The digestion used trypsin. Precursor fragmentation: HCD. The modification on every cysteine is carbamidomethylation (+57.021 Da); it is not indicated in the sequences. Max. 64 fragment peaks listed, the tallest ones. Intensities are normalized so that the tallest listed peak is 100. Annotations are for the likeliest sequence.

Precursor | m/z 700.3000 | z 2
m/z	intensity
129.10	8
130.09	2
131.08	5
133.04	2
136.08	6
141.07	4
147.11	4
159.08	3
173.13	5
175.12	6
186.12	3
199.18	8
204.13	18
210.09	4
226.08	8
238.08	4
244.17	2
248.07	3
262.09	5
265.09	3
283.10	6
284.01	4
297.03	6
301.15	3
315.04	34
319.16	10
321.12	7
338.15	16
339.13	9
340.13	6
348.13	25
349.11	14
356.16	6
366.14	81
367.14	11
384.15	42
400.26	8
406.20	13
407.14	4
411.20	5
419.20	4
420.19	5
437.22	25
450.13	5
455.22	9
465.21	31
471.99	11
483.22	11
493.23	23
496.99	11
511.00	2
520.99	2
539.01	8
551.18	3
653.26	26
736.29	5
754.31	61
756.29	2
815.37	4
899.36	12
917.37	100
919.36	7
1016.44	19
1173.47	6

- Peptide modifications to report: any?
  Yes; cyclisation to pyroglutamate on the N-terminus.

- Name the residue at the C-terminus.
  Lysine (K)

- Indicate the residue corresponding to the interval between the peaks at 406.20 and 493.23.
  They sit 87.03 apart, and that matches serine (S) (residue mass 87.03).

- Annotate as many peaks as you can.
  y8 at 917.37; b4-H2O at 366.14; y7 at 754.31; b4 at 384.15; b5-H2O at 465.21; y6 at 653.26; y5 at 493.23; y9 at 1016.44; y2 at 204.13; y4 at 406.20; y8-H2O at 899.36; b5 at 483.22; y3 at 319.16; a5 at 455.22; b2 at 226.08; y1-H2O at 129.10; immonium Y at 136.08; a4 at 356.16; b3 at 283.10; GT-CO internal at 131.08; CSSD internal at 450.13; TC internal at 262.09; y7-H2O at 736.29; y1 at 147.11; GT-H2O internal at 141.07; GT internal at 159.08; y2-H2O at 186.12; y3-H2O at 301.15; b3-H2O at 265.09; CS internal at 248.07; immonium C(cam) at 133.04; y1-NH3 at 130.09

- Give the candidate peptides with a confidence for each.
  1. [-17.0265]-QNGTVYTCSSDGK (0.90)